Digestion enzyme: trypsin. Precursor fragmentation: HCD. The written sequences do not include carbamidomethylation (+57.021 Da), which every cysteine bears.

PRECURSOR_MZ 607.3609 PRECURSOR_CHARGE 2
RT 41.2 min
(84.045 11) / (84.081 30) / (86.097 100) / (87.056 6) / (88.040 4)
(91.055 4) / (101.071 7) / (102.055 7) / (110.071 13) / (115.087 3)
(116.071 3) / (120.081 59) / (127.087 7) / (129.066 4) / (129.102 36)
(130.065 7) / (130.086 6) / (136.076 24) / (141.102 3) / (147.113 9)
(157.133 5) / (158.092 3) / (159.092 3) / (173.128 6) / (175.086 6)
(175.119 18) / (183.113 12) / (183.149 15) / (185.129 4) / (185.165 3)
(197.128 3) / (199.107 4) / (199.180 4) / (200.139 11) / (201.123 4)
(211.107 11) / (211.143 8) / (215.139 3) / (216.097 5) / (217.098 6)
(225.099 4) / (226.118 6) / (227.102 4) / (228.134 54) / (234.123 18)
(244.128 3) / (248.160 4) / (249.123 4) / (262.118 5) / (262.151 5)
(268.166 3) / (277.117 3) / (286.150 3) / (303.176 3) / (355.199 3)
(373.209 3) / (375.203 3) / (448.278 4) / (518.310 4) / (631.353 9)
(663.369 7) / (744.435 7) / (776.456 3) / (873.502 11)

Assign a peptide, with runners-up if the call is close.
  LNIPLGSASLTK: 0.99

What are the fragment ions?
147.11 y1, 248.16 y2, 448.28 y4, 663.37 y7, 776.46 y8, 873.50 y9, 228.13 b2, 129.10 y1-H2O, 130.09 y1-NH3, 211.11 b2-NH3, 200.14 a2, 216.10 int(GSA), 268.17 int(PLG), 355.20 int(PLGS), 373.21 int(ASLT), 84.08 Imm-K-NH3, 86.10 Imm-L/I, 87.06 Imm-N

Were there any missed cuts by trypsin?
The peptide contains none.

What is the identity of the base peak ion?
m/z 86.097: Imm-L/I, the immonium ion of leucine or isoleucine.